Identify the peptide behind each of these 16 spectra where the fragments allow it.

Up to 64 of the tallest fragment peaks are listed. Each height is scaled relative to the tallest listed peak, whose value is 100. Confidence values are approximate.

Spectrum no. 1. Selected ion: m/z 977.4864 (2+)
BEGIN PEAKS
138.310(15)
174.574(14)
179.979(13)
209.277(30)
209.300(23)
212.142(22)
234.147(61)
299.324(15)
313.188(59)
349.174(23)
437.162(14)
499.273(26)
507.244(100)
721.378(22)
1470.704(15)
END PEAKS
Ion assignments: -
Best hit: unidentified

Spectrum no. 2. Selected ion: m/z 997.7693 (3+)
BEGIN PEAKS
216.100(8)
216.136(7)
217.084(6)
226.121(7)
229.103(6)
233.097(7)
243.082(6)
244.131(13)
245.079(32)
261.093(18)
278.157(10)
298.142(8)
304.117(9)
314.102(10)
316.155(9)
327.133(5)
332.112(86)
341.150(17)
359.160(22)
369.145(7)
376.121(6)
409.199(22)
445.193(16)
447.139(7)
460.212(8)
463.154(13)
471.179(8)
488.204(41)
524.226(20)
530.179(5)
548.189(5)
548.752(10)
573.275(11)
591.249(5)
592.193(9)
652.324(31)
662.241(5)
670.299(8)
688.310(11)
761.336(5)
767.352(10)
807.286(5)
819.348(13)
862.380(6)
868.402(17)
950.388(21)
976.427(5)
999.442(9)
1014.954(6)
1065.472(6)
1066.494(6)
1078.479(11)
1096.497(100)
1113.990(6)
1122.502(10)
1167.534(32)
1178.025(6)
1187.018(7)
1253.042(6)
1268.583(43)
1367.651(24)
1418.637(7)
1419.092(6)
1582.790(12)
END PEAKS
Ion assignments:
ion	m/z
y2	278.157
y3	409.199
y4	524.226
y5	652.324
y6	767.352
y7	868.402
y8	999.442
y9	1096.497
y9^2	548.752
y10	1167.534
y11	1268.583
y12	1367.651
y14	1582.790
y18^2	1014.954
y20^2	1122.502
y9-H2O	1078.479
y20-NH3^2	1113.990
y21-H2O^2	1178.025
int. NT	216.100
int. SK	216.136
int. TD	217.084
int. PM	229.103
int. MT	233.097
int. EM-H2O	243.082
int. DK	244.131
int. DE	245.079
int. EM	261.093
int. TSD	304.117
int. SDE-H2O	314.102
int. SDE	332.112
int. DKD	359.160
int. DEM	376.121
int. SDED	447.139
int. EDSK	460.212
int. SDEM	463.154
int. PMTDK	573.275
int. PMTDKD	688.310
Best hit: (ac)-ISDEMENTSDEDSKVTAPMTDKDMMK as its M+1 isotope (strong, 90%); alternatively (ac)-ISDEMEN(deam)TSDEDSKVTAPMTDKDMMK (very weak, 10%)

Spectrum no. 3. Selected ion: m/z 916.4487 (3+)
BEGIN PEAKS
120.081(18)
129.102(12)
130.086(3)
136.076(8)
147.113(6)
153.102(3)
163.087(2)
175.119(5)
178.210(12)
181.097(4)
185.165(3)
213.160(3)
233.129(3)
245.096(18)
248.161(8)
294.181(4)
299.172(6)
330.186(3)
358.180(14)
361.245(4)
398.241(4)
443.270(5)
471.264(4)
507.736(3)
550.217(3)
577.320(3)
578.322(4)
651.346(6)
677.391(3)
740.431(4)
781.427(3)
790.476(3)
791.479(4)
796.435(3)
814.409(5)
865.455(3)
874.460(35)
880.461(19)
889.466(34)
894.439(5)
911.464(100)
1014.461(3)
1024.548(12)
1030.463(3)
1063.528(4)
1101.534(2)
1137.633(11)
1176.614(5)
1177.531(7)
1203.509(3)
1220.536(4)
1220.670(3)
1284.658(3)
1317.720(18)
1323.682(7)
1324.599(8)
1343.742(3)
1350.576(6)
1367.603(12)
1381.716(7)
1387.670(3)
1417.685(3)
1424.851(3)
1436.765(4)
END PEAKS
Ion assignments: -
Best hit: unassigned

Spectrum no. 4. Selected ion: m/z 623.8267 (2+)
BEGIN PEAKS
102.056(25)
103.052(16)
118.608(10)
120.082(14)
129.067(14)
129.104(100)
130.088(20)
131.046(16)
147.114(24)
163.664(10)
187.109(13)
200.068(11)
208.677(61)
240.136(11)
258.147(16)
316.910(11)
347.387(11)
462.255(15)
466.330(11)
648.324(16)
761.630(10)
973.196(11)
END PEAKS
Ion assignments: -
Best hit: none found

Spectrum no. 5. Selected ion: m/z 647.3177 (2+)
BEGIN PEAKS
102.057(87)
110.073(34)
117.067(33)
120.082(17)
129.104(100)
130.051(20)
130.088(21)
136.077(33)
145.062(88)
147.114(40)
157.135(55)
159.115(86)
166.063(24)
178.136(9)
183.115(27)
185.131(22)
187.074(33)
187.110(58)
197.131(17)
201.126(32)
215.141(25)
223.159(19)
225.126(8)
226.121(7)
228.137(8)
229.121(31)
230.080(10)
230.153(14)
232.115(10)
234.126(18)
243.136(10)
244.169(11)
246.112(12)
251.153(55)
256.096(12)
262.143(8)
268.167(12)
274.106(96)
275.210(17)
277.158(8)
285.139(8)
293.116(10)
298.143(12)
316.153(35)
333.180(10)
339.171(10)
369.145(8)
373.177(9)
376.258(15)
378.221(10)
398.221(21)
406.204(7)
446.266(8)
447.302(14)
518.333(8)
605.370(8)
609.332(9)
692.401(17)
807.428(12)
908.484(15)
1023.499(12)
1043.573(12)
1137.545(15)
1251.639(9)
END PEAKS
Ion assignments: -
Best hit: no peptide assigned

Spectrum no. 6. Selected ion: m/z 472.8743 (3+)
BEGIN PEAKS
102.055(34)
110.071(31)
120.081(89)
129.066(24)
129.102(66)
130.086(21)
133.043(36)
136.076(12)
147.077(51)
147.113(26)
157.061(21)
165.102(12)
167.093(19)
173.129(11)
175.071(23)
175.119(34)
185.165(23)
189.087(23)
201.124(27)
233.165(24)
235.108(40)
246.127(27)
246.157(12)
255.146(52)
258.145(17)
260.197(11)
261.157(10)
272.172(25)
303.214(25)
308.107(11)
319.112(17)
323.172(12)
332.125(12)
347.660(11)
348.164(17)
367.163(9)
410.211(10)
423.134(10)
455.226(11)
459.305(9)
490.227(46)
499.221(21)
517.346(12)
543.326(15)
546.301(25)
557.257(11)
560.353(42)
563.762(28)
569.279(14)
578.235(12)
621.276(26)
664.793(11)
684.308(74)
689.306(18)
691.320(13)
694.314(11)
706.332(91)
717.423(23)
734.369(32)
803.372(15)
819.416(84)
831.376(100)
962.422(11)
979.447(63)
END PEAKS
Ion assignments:
ion	m/z
y1	147.113
y2	303.214
y4	546.301
y5	706.332
y6	819.416
y6^2	410.211
y7	979.447
y7^2	490.227
y8^2	563.762
y9^2	621.276
y10^2	664.793
b2	175.071
y1-H2O	129.102
y1-NH3	130.086
y5-NH3	689.306
y7-NH3	962.422
b2-H2O	157.061
a2	147.077
int. DFC(cam)	423.134
imm(E)	102.055
imm(F)	120.081
imm(C(cam))	133.043
Best hit: SSDFC(cam)LC(cam)NERK as its M+1 isotope (very strong, 99%)

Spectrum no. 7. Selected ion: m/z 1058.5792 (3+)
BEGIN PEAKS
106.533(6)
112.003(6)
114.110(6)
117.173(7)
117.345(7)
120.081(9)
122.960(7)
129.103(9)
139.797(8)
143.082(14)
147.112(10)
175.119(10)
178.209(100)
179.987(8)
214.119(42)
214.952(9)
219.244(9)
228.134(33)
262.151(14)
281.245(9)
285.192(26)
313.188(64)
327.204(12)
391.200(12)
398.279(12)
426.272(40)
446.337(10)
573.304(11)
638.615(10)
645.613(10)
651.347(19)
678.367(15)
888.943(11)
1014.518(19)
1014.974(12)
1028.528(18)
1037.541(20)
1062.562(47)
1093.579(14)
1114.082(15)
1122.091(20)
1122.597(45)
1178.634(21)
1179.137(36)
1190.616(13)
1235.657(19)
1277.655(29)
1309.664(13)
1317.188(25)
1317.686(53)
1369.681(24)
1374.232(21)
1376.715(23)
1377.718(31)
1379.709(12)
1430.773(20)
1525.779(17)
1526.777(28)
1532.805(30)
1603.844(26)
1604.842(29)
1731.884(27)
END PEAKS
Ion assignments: -
Best hit: unassigned

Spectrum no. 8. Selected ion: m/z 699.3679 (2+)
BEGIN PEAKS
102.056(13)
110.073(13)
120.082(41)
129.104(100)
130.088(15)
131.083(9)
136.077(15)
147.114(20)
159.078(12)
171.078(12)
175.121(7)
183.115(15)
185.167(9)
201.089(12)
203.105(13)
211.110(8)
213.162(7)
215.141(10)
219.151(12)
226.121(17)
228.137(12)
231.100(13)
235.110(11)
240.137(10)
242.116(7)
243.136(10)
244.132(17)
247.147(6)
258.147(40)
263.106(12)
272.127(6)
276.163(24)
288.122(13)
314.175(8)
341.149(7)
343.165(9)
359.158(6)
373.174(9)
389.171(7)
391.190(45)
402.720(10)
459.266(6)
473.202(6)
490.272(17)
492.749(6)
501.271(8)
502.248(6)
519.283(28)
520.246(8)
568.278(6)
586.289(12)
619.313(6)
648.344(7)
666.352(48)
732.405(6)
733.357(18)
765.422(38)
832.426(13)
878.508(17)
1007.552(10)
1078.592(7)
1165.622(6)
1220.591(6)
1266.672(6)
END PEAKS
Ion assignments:
ion	m/z
y1	147.114
y2	276.163
y5	666.352
y8	1007.552
b2	263.106
b5	619.313
b6	732.405
y1-H2O	129.104
y1-NH3	130.088
y2-H2O	258.147
a2	235.110
int. DKD	359.158
int. NYIQ(deam)	520.246
imm(F)	120.082
imm(Y)	136.077
Best hit: FDKDILNYIQ(deam)K (strong, 95%)
Error: -1.8 ppm

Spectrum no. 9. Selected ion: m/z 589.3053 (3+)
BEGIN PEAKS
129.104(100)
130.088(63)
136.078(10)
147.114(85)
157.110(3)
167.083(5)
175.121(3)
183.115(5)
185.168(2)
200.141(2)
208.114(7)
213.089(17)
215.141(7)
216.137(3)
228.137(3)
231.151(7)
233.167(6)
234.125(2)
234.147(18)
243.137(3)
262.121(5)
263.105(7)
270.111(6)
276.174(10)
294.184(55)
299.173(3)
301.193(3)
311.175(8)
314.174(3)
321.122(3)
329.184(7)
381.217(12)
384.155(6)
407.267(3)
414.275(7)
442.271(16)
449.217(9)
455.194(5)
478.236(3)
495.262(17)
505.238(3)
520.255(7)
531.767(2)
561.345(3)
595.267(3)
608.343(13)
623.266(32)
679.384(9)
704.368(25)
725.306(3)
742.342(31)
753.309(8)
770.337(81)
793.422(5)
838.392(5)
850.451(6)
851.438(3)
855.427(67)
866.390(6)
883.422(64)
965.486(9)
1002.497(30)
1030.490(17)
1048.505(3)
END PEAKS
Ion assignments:
ion	m/z
y1	147.114
y2	234.147
y3	381.217
y4	495.262
y5	608.343
y6	679.384
y7	793.422
y8	850.451
y9	965.486
y10^2	531.767
b2	200.141
b3	329.184
b4	442.271
b6	704.368
y1-H2O	129.104
y1-NH3	130.088
y2-H2O	216.137
y4-NH3	478.236
b2-NH3	183.115
b3-H2O	311.175
a3	301.193
a4	414.275
int. PN(deam)G	270.111
int. NAL	299.173
int. AEI	314.174
int. PN(deam)GN	384.155
int. PN(deam)GNA	455.194
int. EIFN(deam)	505.238
Best hit: KAEIFN(deam)PN(deam)GNALNFSK (strong, 85%)
Error: +14.6 ppm

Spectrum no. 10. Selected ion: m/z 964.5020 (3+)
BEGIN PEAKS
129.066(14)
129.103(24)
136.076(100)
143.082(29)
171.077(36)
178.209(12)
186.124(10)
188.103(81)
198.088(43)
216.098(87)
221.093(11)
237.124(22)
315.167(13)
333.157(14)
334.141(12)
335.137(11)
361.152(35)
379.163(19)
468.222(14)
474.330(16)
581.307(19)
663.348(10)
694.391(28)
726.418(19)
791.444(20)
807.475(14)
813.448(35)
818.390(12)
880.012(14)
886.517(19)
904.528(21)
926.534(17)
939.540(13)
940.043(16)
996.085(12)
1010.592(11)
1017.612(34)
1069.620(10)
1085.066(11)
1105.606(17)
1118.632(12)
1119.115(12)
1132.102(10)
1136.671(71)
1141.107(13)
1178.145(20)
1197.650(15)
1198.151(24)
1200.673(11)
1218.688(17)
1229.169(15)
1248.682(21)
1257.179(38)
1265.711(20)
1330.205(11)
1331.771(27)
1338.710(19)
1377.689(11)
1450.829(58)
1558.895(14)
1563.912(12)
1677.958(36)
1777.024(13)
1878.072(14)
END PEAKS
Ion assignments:
ion	m/z
y4	474.330
y6	726.418
y7	813.448
y8	926.534
y10	1136.671
y11	1265.711
y13	1450.829
y14	1563.912
y15	1677.958
y16	1777.024
y17	1878.072
y17^2	939.540
y18^2	996.085
y19^2	1069.620
y21^2	1178.145
y23^2	1257.179
y24^2	1338.710
b2	216.098
b3	379.163
y11-NH3	1248.682
y16-H2O^2	880.012
b2-H2O	198.088
b3-H2O	361.152
a2	188.103
int. GK	186.124
int. YG	221.093
int. TVN	315.167
int. SHDK	468.222
int. PIISHD	663.348
imm(Y)	136.076
y17^2 13C	940.043
Best hit: NTYGTGC(cam)FLTVNIGKEPIISHDKLLT (very strong, 99%)
Error: -2.0 ppm

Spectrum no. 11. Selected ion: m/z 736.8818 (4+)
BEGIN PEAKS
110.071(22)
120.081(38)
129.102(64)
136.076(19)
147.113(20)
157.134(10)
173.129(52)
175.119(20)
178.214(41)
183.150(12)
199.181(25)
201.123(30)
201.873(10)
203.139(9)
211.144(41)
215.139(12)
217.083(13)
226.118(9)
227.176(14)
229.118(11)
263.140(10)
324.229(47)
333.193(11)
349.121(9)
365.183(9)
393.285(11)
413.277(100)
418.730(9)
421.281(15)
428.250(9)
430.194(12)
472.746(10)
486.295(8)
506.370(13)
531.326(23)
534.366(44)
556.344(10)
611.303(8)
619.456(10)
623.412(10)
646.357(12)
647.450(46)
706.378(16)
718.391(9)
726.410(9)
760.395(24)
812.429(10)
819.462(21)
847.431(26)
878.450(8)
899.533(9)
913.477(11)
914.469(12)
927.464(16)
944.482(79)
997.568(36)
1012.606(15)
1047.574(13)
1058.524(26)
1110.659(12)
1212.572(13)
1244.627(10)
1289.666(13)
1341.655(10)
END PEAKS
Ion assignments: -
Best hit: unknown

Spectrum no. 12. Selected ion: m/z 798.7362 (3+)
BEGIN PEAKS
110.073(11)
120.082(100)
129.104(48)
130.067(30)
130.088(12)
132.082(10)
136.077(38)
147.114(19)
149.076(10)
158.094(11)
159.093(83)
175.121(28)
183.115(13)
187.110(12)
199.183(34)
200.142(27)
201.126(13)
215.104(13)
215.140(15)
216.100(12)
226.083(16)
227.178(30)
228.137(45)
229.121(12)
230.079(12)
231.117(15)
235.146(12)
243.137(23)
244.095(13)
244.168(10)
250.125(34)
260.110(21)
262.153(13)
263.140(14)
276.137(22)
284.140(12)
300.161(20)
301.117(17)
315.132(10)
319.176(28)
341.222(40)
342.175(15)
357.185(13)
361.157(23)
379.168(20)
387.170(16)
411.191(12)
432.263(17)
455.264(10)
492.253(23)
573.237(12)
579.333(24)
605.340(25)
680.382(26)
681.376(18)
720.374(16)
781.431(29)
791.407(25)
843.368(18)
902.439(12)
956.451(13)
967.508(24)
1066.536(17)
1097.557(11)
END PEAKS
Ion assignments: -
Best hit: unknown

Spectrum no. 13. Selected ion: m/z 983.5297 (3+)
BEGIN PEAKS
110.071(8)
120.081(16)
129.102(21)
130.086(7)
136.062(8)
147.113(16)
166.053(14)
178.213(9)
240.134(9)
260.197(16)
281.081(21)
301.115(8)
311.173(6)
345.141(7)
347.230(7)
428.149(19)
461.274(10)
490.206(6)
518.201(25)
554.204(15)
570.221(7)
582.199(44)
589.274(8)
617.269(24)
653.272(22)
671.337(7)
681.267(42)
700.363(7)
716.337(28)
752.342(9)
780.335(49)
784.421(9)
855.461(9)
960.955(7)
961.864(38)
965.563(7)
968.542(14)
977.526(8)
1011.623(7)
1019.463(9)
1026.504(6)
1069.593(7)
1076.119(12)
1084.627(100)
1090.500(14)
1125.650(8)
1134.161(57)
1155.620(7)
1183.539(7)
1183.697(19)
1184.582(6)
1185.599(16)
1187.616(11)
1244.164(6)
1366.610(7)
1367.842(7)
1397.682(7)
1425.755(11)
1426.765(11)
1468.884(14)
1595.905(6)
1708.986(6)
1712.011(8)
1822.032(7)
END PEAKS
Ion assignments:
ion	m/z
y1	147.113
y2	260.197
y3	347.230
y4	461.274
y9	1011.623
y12	1367.842
y13	1468.884
y20^2	1084.627
y21^2	1134.161
y22^2	1183.697
b5	582.199
b6	681.267
b7	780.335
b10	1019.463
b11	1090.500
b13	1366.610
b22^2	1187.616
b23^2	1244.164
y1-H2O	129.102
y1-NH3	130.086
y20-NH3^2	1076.119
y21-NH3^2	1125.650
b5-CH4SO	518.201
b6-CH4SO	617.269
b7-CH4SO	716.337
b11-CH4SO	1026.504
a5	554.204
a6	653.272
a7	752.342
precursor-CH4SO^3	961.864
precursor-NH3^3	977.526
int. PAA	240.134
int. PAAA	311.173
imm(H)	110.071
imm(F)	120.081
Best hit: (pyro)-QM(ox)GEHVVPAAAFEITSIRPNLLLNSIK as its M+1 isotope (very strong, 99%)

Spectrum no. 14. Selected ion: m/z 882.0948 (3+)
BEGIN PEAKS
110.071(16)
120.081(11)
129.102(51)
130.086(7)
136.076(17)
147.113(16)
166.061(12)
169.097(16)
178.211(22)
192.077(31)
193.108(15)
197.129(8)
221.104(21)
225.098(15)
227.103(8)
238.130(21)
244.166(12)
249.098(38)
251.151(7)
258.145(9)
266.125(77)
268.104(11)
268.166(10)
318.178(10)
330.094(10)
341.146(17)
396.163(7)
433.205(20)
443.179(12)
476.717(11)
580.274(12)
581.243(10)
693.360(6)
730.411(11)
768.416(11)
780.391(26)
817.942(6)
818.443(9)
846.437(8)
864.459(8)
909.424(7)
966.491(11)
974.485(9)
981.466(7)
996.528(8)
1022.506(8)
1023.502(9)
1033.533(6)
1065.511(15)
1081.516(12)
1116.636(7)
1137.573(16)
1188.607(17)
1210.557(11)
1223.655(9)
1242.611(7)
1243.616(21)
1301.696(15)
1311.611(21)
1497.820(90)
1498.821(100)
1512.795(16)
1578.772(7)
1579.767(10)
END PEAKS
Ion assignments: -
Best hit: unassigned

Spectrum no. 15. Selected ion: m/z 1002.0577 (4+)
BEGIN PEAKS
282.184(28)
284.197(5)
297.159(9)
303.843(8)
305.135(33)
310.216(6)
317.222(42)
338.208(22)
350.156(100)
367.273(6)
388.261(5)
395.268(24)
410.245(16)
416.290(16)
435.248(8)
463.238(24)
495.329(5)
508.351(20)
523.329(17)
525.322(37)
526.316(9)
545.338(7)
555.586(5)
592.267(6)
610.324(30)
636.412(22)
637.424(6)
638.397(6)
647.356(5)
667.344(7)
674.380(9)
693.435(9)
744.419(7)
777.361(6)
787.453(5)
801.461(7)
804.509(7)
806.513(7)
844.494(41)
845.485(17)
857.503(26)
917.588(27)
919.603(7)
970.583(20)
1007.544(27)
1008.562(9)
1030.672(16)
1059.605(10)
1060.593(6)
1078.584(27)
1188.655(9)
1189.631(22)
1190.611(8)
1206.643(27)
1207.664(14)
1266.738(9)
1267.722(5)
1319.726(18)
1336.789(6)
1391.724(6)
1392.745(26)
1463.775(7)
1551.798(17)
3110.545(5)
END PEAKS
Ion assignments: -
Best hit: no confident match

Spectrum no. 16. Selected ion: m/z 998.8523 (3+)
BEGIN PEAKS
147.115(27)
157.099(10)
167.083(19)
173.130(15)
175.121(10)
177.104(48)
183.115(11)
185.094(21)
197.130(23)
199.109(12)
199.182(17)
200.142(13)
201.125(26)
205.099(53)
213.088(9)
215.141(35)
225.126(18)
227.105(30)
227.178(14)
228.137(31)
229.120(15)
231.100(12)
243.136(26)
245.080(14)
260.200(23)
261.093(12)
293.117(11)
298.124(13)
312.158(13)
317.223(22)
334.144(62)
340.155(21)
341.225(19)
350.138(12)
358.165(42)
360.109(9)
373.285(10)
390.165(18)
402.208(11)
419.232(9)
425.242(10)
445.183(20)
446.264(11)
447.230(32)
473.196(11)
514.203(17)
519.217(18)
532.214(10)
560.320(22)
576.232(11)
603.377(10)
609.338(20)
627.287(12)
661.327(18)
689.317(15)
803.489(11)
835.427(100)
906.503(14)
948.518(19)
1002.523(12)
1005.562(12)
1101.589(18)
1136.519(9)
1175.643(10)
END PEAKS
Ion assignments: -
Best hit: no peptide assigned

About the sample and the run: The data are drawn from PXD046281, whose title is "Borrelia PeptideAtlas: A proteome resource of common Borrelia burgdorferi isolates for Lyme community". The sample was obtained from Borreliella burgdorferi. Cultured spirochetes; membrane proteins enriched by surface biotinylation, total proteome fractionated by high pH reversed-phase chromatography; tryptic digests analysed by LC-MS/MS (Q Exactive and other instruments).